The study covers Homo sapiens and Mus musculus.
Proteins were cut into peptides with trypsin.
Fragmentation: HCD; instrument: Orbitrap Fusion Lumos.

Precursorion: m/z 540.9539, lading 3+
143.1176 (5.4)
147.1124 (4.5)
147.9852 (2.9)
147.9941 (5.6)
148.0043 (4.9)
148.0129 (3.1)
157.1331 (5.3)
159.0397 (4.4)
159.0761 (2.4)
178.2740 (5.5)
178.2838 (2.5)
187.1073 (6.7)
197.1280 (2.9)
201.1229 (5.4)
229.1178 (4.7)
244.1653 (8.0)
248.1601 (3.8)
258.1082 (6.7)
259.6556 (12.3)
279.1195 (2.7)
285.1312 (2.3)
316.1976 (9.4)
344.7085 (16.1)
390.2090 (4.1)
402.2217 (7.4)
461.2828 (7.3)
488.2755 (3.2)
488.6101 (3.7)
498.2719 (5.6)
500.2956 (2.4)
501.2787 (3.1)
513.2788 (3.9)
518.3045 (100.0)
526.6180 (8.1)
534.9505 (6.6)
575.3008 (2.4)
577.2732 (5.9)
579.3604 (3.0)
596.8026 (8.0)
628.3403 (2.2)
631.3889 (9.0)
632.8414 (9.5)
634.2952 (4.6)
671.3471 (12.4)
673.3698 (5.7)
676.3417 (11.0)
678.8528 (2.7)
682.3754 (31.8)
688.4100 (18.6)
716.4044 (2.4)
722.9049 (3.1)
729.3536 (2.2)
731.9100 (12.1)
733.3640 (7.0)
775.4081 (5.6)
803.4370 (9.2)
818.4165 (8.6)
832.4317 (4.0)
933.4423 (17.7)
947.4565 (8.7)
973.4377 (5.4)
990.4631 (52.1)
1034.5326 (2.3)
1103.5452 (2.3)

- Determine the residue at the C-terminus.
  K, that is, lysine.

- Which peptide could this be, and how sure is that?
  {"[+43.0058]-DVVRTGFDGLGGRTK": "fairly confident"}

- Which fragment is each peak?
  y1 = 147.1124, b1 = 159.0397, internal-TG = 159.0761, y2 = 248.1601, b2 = 258.1082, y5++ = 259.6556, y6++ = 316.1976, y7++ = 344.7085, y8++ = 402.2217, y4 = 461.2828, y14+++ = 488.2755, y14+++ isotope = 488.6101, y5-H2O = 500.2956, y5-NH3 = 501.2787, b4 = 513.2788, y5 = 518.3045, precursor-H2O+++ = 534.9505, y6 = 631.3889, y12++ = 632.8414, b6 = 671.3471, y13-H2O++ = 673.3698, y13++ = 682.3754, y7 = 688.4100, y14-H2O++ = 722.9049, b14-NH3++ = 729.3536, y14++ = 731.9100, y8 = 803.4370, b7 = 818.4165, b8 = 933.4423, b9-NH3 = 973.4377, b9 = 990.4631, b10 = 1103.5452